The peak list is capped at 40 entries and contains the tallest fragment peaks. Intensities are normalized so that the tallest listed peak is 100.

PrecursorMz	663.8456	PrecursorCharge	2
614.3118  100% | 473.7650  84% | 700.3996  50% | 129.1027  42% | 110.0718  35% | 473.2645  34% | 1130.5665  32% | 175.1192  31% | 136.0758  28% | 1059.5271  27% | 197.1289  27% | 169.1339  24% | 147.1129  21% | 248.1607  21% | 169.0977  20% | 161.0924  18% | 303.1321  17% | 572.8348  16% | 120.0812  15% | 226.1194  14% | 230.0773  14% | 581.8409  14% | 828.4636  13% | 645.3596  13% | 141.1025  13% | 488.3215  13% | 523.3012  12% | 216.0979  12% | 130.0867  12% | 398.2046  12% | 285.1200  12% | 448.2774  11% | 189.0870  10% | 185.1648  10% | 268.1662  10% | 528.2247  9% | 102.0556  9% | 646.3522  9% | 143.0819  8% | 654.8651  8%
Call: VPAGC(pam)QPDTVLR
Chance of being right: 75%
Precursor neutral mass: 1325.677 Da
Interpreted peaks: y1 (175.1192) | y4 (488.3215) | y6 (700.3996) | y7 (828.4636) | y9 (1059.5271) | y10 (1130.5665) | y11++ (614.3118) | b2 (197.1289) | b3 (268.1662) | a2 (169.1339) | int. PAG (226.1194) | int. PAGC(pam)Q (528.2247)

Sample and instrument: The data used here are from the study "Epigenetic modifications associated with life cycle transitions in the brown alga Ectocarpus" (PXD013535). Sample from Ectocarpus siliculosus. The peptides result from digestion with trypsin. Acquired on Q Exactive HF-X with HCD.